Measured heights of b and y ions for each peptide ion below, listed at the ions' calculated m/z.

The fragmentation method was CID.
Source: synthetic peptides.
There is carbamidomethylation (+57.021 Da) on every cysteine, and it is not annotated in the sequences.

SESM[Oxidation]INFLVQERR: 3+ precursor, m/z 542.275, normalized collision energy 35
217.082 80 b2+
474.275 10 y7++
531.296 90 y8++
587.838 60 y9++
588.321 60 y4+
661.356 90 y10++
704.872 999 y11++

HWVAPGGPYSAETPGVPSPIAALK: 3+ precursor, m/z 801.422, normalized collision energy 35
296.156 10 b5++
324.146 60 b2+
331.234 20 y3+
353.177 20 b7++
398.750 30 y8++
402.271 60 y4+
423.214 60 b3+
448.284 20 y9++
494.251 190 b4+
525.321 270 y11++
526.751 30 b10++
562.270 10 b11++
575.845 90 y12++
591.304 10 b5+
612.408 170 y6+
626.791 140 b12++
640.366 10 y13++
648.325 30 b6+
677.315 999 b13++
699.440 20 y7+
705.347 30 b7+
719.401 50 y15++
725.841 90 b14++
754.352 150 b15++
796.493 120 y8+
849.459 20 y17++
852.412 10 b17++
895.561 60 y9+
952.583 120 y10+
955.007 50 y20++
965.463 50 b9+
990.525 30 y21++
1000.997 40 b20++
1036.515 30 b21++
1049.635 629 y11+
1052.495 60 b10+
1072.034 40 b22++
1123.532 60 b11+
1128.576 60 b23++
1150.683 70 y12+
1252.575 80 b12+
1279.726 20 y13+
1353.622 200 b13+
1606.765 10 b16+

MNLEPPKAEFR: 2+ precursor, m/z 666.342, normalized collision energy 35
246.091 120 b2+
322.187 160 y2+
359.175 110 b3+
374.211 20 y6++
422.737 260 y7++
451.230 20 y3+
488.217 90 b4+
522.267 40 y4+
543.801 70 y9++
600.822 60 y10++
650.362 20 y5+
747.415 70 y6+
844.468 999 y7+
881.455 20 b8+
973.510 100 y8+
1010.498 140 b9+
1086.594 40 y9+